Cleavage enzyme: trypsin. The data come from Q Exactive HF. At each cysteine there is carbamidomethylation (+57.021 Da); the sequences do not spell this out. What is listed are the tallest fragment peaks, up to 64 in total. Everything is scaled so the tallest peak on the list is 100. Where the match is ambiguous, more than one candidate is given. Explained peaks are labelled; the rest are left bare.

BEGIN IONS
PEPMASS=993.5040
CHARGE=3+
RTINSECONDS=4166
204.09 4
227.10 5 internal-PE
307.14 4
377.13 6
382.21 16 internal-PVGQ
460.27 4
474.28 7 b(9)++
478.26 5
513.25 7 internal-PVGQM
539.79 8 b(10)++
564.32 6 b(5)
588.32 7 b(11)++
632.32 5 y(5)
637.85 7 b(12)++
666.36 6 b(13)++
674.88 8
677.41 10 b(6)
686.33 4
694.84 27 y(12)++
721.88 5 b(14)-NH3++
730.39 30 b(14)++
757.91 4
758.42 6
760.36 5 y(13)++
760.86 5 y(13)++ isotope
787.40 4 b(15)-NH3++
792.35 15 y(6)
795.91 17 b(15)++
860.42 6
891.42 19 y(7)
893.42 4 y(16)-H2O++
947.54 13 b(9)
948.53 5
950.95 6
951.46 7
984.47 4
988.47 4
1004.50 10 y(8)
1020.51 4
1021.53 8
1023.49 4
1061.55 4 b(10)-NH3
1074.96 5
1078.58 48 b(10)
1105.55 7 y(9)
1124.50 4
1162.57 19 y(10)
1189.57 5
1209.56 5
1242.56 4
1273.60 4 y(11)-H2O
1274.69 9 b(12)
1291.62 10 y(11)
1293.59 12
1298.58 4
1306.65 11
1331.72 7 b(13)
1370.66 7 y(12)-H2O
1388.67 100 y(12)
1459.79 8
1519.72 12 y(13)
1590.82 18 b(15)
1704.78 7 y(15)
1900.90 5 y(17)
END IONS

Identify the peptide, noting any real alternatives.
* KANLHIGNVMPVGQMPEGTIVCNLEEK 0.99

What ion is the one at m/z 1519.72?
What appears at m/z 1519.72 is y(13), namely the last 13 residues (MPEGTIVCNLEEK), charge 1+.